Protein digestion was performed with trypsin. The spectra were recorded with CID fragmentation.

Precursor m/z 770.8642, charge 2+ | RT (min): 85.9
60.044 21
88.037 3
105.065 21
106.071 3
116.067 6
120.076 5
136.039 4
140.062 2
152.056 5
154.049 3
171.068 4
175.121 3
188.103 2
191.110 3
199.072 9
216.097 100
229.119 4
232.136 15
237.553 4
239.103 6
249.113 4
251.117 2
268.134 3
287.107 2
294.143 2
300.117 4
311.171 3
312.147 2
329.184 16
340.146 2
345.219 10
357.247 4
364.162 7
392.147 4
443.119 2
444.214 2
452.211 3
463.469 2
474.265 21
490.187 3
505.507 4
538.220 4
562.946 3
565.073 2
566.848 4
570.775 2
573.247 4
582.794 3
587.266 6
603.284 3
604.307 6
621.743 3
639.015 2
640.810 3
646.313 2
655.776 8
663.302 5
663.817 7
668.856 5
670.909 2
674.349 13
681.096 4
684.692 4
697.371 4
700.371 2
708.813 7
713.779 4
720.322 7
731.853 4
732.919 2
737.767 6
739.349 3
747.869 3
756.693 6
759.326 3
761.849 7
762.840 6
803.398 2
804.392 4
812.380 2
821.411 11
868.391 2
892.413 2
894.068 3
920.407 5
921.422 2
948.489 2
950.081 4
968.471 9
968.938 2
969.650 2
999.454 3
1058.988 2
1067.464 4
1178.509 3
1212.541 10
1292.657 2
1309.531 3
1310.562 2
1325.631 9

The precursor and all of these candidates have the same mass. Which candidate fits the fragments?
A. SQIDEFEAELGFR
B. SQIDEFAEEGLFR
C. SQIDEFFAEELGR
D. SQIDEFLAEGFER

Choice C, SQIDEFFAEELGR. b and y ions matched in the spectrum: 11 for A, 11 for B, 14 for C and 10 for D.

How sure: 99%
Annotation: y1 = 175.12 | y3 = 345.22 | y4 = 474.27 | y6 = 674.35 | y7 = 821.41 | y8 = 968.47 | y10 = 1212.54 | y11 = 1325.63 | b2 = 216.10 | b3 = 329.18 | b4 = 444.21 | b5 = 573.25 | b6 = 720.32 | b9 = 1067.46 | y7-H2O = 803.40 | y7-NH3 = 804.39 | b2-NH3 = 199.07 | b3-H2O = 311.17 | b8-H2O = 920.41 | b10-H2O = 1178.51 | a1 = 60.04 | a2 = 188.10 | p-H2O++ = 761.85 | internal-ID = 229.12 | internal-DEF = 392.15